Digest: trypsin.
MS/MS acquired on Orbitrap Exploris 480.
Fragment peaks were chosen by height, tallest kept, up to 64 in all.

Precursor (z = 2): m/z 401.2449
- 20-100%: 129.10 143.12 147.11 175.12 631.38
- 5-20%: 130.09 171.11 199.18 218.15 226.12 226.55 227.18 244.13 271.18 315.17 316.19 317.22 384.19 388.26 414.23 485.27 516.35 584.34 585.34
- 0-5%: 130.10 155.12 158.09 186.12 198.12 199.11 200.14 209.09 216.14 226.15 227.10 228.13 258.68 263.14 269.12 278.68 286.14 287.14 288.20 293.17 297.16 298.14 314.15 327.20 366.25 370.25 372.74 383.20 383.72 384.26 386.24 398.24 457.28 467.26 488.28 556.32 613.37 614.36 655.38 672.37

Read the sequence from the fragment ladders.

At charge 2+, a precursor m/z of 401.2449 gives a neutral mass of 800.475 Da.

From the C-terminus, the y series, with water plus one proton (19.018) as its origin:
y1 147.11: +128.09 = K
y2 218.15: +71.04 = A
y3 317.22: +99.07 = V
y4 388.26: +71.04 = A
y5 516.35: +128.09 = K
y6 631.38: +115.03 = D
The gap from the last y ion to the whole peptide (MH+) is 170.10, which corresponds to a gap (could be A + V, or G + L/I, in either order)

Beginning at a proton (1.007), read the b ions from the N-terminus:
b2 171.11: +170.10 = a gap (could be A + V, or G + L/I, in either order)
b3 286.14: +115.03 = D
b4 414.23: +128.09 = K
b5 485.27: +71.04 = A
b6 584.34: +99.07 = V
b7 655.38: +71.04 = A
Beyond the last b ion, up to the whole peptide (MH+, less water): 128.09 = K

Partial sequence: {170.10}DKAVAK.

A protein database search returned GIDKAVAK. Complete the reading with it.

170.10 = GI (calculated 170.106)
Calculated mass 800.476 Da; observed 800.475 Da.

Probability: 0.99
What each peak is: 147.11 [y1], 218.15 [y2], 317.22 [y3], 388.26 [y4], 516.35 [y5], 258.68 [y5 2+], 631.38 [y6], 316.19 [y6 2+], 372.74 [y7 2+], 171.11 [b2], 286.14 [b3], 414.23 [b4], 485.27 [b5], 584.34 [b6], 655.38 [b7], 129.10 [y1-H2O], 130.09 [y1-NH3], 200.14 [y2-H2O], 370.25 [y4-H2O], 613.37 [y6-H2O], 199.11 [b4-NH3 2+], 467.26 [b5-H2O], 143.12 [a2], 386.24 [a4], 457.28 [a5], 216.14 [DK-CO internal], 244.13 [DK internal], 315.17 [DKA internal]